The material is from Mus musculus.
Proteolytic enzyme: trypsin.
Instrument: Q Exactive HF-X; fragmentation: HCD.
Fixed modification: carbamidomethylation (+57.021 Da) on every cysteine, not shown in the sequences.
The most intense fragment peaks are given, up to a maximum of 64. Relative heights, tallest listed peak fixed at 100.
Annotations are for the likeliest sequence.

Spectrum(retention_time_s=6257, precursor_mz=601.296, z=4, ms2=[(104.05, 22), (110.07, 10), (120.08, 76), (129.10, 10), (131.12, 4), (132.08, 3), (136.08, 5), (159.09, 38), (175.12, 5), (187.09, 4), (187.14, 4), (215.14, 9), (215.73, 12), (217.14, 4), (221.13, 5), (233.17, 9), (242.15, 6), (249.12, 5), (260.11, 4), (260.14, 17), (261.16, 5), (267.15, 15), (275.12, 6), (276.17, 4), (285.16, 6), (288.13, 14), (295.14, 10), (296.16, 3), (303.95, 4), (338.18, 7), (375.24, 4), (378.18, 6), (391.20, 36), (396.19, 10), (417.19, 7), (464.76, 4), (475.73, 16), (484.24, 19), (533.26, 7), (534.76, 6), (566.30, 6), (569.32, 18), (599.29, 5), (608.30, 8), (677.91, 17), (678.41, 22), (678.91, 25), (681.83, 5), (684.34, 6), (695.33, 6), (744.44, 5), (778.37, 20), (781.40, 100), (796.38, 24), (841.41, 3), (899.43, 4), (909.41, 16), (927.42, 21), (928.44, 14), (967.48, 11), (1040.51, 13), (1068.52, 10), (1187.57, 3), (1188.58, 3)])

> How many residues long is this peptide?
Number of residues: 20.

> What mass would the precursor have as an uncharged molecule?
From (m/z − 1.00728) × 4 we get 2401.155 Da.

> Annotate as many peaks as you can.
m/z 175.12: y1 +R
m/z 276.17: y2 +T
m/z 375.24: y3 +V
m/z 569.32: y5 +GH
m/z 285.16: y5(2+)
m/z 684.34: y6 +D
m/z 781.40: y7 +P
m/z 391.20: y7(2+)
m/z 967.48: y8 +W
m/z 484.24: y8(2+)
m/z 1068.52: y9 +T
m/z 534.76: y9(2+)
m/z 608.30: y10(2+) +F
m/z 681.83: y11(2+) +F
m/z 338.18: b3 +TVH
m/z 566.30: b5 +LD
m/z 695.33: b6 +E
m/z 796.38: b7 +T
m/z 927.42: b8 +M
m/z 1040.51: b9 +L
m/z 1187.57: b10 +F
m/z 475.73: y8-NH3(2+)
m/z 599.29: y10-H2O(2+)
m/z 778.37: b7-H2O
m/z 909.41: b8-H2O
m/z 899.43: a8
m/z 221.13: internal FT-CO
m/z 233.17: internal LF-CO
m/z 249.12: internal FT
m/z 260.14: internal TW-CO
m/z 261.16: internal LF
m/z 267.15: internal FF-CO
m/z 288.13: internal TW
m/z 295.14: internal FF
m/z 378.18: internal FFT-H2O
m/z 396.19: internal FFT
m/z 104.05: Imm-M
m/z 110.07: Imm-H
m/z 120.08: Imm-F
m/z 159.09: Imm-W
m/z 1188.58: b10 M+1

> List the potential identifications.
TVHLDETMLFFTWPDGHVTR (confidence 0.99)

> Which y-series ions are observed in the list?
y1, y2, y3, y5, y6, y7, y8, y9, y10 and y11.

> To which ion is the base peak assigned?
The peak at m/z 781.40 comes from y7, that is, the last 7 residues (PDGHVTR), charge 1+.

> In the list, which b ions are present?
b3, b5, b6, b7, b8, b9 and b10.